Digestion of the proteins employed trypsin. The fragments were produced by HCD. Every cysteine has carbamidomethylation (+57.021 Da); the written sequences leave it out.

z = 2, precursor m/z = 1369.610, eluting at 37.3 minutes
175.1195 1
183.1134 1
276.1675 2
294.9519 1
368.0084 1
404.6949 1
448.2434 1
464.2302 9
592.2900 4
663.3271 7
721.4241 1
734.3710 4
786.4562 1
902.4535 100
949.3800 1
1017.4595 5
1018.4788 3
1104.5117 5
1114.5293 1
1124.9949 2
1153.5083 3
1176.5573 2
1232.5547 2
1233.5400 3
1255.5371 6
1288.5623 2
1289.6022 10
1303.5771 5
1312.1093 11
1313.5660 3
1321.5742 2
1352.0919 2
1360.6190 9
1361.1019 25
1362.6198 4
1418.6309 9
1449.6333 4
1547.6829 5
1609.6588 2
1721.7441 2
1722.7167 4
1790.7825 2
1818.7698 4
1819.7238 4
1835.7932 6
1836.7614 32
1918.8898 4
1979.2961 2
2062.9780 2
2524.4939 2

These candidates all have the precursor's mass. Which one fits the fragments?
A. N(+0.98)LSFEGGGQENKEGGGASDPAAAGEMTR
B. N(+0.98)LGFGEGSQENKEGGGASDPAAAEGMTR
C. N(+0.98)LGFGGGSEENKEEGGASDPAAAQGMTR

C, N(+0.98)LGFGGGSEENKEEGGASDPAAAQGMTR. Matched b and y ions stand at 7 for A, 10 for B and 22 for C.

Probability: 0.99
Identified fragments: [(175.1195, "y1+"), (276.1675, "y2+"), (464.2302, "y4+"), (592.2900, "y5+"), (663.3271, "y6+"), (734.3710, "y7+"), (902.4535, "y9+"), (1017.4595, "y10+"), (1104.5117, "y11+"), (1232.5547, "y13+"), (1289.6022, "y14+"), (1418.6309, "y15+"), (1547.6829, "y16+"), (1918.8898, "y19+"), (1124.9949, "y23++"), (1153.5083, "y24++"), (1255.5371, "y26++"), (1312.1093, "y27++"), (949.3800, "b10+"), (1449.6333, "b14+"), (1721.7441, "b18+"), (1836.7614, "b19+"), (1303.5771, "y27-NH3++"), (1818.7698, "b19-H2O+"), (1819.7238, "b19-NH3+"), (1360.6190, "parent-H2O++"), (1361.1019, "parent-NH3++")]